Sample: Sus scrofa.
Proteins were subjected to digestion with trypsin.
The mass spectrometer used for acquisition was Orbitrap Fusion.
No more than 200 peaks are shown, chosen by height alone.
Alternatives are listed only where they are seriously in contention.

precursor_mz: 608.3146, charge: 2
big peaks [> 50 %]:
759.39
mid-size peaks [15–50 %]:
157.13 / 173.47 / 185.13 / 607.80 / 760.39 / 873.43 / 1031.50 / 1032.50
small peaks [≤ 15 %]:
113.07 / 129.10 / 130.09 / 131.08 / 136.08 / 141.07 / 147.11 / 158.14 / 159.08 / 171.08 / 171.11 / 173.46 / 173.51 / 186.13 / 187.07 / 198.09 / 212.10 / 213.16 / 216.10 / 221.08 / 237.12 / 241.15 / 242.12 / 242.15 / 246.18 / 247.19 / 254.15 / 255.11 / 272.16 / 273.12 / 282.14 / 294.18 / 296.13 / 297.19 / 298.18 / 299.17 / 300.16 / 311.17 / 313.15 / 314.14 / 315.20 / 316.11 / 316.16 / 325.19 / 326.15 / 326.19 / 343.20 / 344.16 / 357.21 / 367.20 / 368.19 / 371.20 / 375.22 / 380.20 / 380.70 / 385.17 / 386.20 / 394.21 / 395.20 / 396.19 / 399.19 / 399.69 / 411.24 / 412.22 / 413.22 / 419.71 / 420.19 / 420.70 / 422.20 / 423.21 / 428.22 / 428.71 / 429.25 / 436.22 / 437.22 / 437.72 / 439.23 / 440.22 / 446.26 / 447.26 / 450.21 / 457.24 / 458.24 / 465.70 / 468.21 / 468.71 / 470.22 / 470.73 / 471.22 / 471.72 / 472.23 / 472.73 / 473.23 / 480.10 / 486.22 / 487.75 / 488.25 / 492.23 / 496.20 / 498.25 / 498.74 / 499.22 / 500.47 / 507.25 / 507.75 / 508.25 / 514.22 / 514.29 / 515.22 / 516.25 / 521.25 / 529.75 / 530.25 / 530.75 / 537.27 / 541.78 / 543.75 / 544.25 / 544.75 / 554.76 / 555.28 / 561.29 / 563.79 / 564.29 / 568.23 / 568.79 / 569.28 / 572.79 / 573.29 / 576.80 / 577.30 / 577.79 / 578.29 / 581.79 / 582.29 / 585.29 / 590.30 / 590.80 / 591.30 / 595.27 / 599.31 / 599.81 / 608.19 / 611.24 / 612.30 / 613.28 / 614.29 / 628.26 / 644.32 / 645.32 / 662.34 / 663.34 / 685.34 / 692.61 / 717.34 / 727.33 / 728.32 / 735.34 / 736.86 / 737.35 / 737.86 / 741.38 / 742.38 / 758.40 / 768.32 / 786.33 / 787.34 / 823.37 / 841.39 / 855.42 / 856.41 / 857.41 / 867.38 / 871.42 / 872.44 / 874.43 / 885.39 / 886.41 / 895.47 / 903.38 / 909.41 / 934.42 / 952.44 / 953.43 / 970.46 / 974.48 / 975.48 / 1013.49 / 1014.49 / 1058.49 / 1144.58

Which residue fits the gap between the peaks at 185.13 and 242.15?
Spacing 57.02 -> glycine (G), residue mass 57.02.

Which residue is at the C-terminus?
It is lysine (K).

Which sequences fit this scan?
  ALGTNPTN[Deamidated]AEVK [very strong, 99%]

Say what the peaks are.
ion	m/z
y(1)	147.11
y(2)	246.18
y(3)	375.22
y(4)	446.26
y(5)	561.29
y(6)	662.34
y(7)	759.39
y(7)²⁺	380.20
y(8)	873.43
y(8)²⁺	437.22
y(9)	974.48
y(9)²⁺	487.75
y(10)	1031.50
y(10)²⁺	516.25
y(11)	1144.58
y(11)²⁺	572.79
b(2)	185.13
b(3)	242.15
b(4)	343.20
b(5)	457.24
y(1)-H2O	129.10
y(1)-NH3	130.09
y(3)-H2O	357.21
y(6)-H2O	644.32
y(7)-H2O	741.38
y(7)-H2O²⁺	371.20
y(8)-H2O	855.42
y(8)-NH3	856.41
y(8)-NH3²⁺	428.71
y(10)-H2O	1013.49
y(10)-H2O²⁺	507.25
y(11)-H2O²⁺	563.79
b(4)-H2O	325.19
b(5)-H2O	439.23
b(6)-NH3	537.27
b(10)-H2O	952.44
a(2)	157.13
a(4)	315.20
a(5)	429.25
precursor-H2O²⁺	599.31
internal GT-CO	131.08
internal GT-H2O	141.07
internal GT	159.08
internal LG	171.11
internal N[Deamidated]A	187.07
internal TN-H2O	198.09
internal NP	212.10
internal TN	216.10
internal LGT-H2O	254.15
internal GTN-H2O	255.11
internal LGT	272.16
internal GTN	273.12
internal AEV-H2O	282.14
internal PTN[Deamidated]-H2O	296.13
internal AEV	300.16
internal TNP	313.15
internal PTN[Deamidated]	314.14
internal N[Deamidated]AE	316.11
internal PTN[Deamidated]A	385.17
internal LGTN	386.20
internal PTN[Deamidated]AE	514.22
internal PTN[Deamidated]AEV	613.28
a(2)+i	158.14
b(2)+i	186.13
y(2)+i	247.19
b(4)-H2O+i	326.19
y(7)²⁺+i	380.70
y(8)²⁺+i	437.72
y(4)+i	447.26
y(9)²⁺+i	488.25
y(10)-H2O²⁺+i	507.75
y(10)-H2O²⁺+2i	508.25
internal PTN[Deamidated]AE+i	515.22
y(11)-H2O²⁺+i	564.29
y(11)²⁺+i	573.29
precursor-H2O²⁺+i	599.81
internal PTN[Deamidated]AEV+i	614.29
y(6)-H2O+i	645.32
y(6)+i	663.34
y(7)-H2O+i	742.38
y(7)+i	760.39
y(8)-NH3+i	857.41
y(8)+i	874.43
b(10)-H2O+i	953.43
y(9)+i	975.48
y(10)-H2O+i	1014.49
y(10)+i	1032.50